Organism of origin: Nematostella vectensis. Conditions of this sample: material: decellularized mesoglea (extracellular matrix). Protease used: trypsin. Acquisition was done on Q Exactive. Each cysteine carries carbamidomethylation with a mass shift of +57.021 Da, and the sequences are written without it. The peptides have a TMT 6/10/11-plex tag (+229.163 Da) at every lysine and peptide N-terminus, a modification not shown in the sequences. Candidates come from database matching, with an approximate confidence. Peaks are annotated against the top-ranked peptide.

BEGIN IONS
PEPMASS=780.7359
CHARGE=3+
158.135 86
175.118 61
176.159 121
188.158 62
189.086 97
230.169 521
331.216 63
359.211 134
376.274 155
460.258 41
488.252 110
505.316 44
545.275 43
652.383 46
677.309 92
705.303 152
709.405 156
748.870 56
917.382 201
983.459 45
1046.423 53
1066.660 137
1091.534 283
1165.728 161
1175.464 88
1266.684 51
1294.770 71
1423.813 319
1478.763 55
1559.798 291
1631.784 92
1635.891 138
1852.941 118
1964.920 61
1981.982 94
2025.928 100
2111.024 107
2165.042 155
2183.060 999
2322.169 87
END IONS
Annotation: 376.274 = y1 | 505.316 = y2 | 652.383 = y3 | 709.405 = y4 | 1066.660 = y5 | 1165.728 = y6 | 1294.770 = y7 | 1423.813 = y8 | 1635.891 = y10 | 1852.941 = y12 | 1981.982 = y13 | 359.211 = b1 | 488.252 = b2 | 545.275 = b3 | 705.303 = b4 | 917.382 = b6 | 1046.423 = b7 | 1175.464 = b8 | 1631.784 = b10 | 1964.920 = b13 | 331.216 = a1 | 460.258 = a2 | 677.309 = a4 | 230.169 = intact tag
Hits:
* EEGCPDEEVKGFEK - firm
PTMs: only the fixed ones; Chemical formula: C93[13C]12H165N20[15N]3O34S; Monoisotopic mass: 2339.1924 Da; Precursor mass error: -2.8 ppm; Explained intensity: 54%; Backbone bonds with an ion: 12 of 13; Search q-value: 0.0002